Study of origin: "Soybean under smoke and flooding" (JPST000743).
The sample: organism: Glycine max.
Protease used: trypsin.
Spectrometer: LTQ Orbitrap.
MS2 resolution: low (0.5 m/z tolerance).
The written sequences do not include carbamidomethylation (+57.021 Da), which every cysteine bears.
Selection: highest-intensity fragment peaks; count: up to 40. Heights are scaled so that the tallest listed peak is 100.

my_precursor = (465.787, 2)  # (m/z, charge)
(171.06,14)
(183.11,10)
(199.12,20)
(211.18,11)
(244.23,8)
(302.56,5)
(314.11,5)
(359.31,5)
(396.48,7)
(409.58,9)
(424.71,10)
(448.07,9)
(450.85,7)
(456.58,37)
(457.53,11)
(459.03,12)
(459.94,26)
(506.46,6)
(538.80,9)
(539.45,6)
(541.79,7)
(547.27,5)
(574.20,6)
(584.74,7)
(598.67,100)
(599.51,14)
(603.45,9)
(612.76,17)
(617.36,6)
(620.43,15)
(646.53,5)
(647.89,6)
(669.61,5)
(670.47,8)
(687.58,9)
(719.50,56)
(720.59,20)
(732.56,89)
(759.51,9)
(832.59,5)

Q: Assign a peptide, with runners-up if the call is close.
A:
#1 VVDIFIPK [95%]

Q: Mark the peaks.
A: {"244.23": "y2", "617.36": "y5", "732.56": "y6", "199.12": "b2", "314.11": "b3", "687.58": "b6", "669.61": "b6-H2O", "171.06": "a2", "456.58": "precursor-H2O++"}

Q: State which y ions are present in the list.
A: y2, y5 and y6.

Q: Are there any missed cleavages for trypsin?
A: The peptide contains none.

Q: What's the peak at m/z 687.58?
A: For m/z 687.58, the assignment is b6: the first 6 residues (VVDIFI), charge 1+.

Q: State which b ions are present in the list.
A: b2, b3 and b6.